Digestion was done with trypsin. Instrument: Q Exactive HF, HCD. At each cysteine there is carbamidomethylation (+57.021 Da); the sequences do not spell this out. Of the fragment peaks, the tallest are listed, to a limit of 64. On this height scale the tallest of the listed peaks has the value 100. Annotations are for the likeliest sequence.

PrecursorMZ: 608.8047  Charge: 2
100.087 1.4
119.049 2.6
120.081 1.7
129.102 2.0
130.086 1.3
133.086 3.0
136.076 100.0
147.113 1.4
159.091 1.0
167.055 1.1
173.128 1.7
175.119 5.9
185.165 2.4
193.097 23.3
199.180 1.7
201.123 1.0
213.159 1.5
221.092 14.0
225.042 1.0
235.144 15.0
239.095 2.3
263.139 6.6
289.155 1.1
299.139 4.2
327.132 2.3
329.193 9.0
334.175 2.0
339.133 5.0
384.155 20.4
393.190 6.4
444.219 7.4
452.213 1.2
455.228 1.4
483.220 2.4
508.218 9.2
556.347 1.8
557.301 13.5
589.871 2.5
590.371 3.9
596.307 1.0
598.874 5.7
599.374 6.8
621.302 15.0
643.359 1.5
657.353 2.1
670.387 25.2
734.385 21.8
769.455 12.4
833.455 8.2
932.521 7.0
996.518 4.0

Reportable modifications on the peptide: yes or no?
Yes, it carries oxidation on M9.

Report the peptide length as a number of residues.
The peptide is 10 residues long.

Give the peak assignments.
175.12: y1+ +R
393.19: y3+ +AM(ox)
508.22: y4+ +D
621.30: y5+ +L
734.39: y6+ +L
833.46: y7+ +V
996.52: y8+ +Y
221.09: b2+ +GY
384.16: b3+ +Y
483.22: b4+ +V
596.31: b5+ +L
329.19: y3-CH4SO+
444.22: y4-CH4SO+
557.30: y5-CH4SO+
670.39: y6-CH4SO+
769.46: y7-CH4SO+
932.52: y8-CH4SO+
193.10: a2+
455.23: a4+
185.17: internal VL-CO
213.16: internal VL
235.14: internal YV-CO
263.14: internal YV
299.14: internal YY-CO
327.13: internal YY
136.08: imm. Y

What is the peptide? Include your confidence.
GYYVLLDAM(ox)R, confident, 99%

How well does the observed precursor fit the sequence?
The error is -0.8 ppm, given a calculated m/z of 608.8052.

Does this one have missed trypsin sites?
None.